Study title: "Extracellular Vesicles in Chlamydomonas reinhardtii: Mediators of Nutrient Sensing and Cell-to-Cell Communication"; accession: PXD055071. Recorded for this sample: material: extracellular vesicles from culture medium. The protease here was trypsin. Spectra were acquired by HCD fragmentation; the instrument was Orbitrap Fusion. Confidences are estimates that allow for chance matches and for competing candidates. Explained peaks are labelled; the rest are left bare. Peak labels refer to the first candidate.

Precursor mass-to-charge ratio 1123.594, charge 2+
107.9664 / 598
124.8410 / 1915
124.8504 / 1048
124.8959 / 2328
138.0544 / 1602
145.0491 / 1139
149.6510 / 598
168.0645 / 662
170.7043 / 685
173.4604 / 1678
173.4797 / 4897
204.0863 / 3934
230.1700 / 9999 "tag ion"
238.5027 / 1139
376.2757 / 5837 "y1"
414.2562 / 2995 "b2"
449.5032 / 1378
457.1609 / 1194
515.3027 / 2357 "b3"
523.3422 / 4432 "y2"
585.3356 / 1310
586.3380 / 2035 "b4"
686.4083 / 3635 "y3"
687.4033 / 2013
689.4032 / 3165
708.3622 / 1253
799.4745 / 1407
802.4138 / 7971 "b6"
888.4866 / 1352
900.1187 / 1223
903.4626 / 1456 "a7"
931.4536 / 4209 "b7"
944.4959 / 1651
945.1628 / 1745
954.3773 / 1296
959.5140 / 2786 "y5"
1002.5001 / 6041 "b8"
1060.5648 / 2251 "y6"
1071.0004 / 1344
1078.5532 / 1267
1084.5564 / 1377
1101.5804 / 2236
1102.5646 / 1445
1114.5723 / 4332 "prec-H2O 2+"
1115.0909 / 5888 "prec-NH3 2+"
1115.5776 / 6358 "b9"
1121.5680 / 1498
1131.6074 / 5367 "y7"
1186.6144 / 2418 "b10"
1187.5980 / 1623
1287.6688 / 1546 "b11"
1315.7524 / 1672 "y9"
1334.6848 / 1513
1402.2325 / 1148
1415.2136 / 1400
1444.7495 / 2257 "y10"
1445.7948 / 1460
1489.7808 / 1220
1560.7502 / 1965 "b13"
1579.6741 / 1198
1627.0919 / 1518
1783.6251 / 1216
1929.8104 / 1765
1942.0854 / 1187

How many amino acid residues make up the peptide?
Peptide length = 16 residues.

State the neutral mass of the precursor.
From (m/z − 1.00728) × 2 we get 2245.173 Da.

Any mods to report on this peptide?
Yes, list a TMT 6/10/11-plex tag on the N-terminus, carbamidomethylation on C12 and a TMT 6/10/11-plex tag on K16.

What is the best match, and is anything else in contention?
[+229.1629]-PSTATDEAIATC[+57.0215]LYFK[+229.1629]
Confidence in the match: 0.99